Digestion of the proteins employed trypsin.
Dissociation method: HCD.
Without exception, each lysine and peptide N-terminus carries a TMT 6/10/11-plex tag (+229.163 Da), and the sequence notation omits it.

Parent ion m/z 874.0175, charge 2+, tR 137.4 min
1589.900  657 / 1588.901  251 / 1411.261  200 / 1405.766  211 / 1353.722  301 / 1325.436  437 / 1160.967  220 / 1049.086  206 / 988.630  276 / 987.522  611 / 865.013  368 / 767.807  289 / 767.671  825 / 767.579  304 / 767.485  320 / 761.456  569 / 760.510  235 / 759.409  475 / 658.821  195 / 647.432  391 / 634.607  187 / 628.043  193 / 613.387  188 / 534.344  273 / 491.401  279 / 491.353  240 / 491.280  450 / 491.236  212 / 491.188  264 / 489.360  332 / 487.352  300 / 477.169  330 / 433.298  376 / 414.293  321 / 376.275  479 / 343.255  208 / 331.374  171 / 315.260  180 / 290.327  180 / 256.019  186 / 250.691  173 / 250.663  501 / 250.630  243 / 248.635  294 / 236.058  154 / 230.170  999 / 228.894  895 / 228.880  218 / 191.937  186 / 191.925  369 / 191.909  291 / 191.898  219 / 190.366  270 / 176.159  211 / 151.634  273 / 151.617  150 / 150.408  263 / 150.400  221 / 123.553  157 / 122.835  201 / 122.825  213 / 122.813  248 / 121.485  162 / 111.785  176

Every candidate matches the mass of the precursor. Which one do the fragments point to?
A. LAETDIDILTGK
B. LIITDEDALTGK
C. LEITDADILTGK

Choice A (LAETDIDILTGK). How many b and y ions does each candidate match? 10 for A, 5 for B and 7 for C.

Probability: 99%
Identified fragments: 230.170 = tag ion, 315.260 = a(1), 343.255 = b(1), 376.275 = y(1), 414.293 = b(2), 433.298 = y(2), 534.344 = y(3), 647.432 = y(4), 759.409 = b(5), 760.510 = y(5), 865.013 = p-H2O^2, 987.522 = b(7), 988.630 = y(7)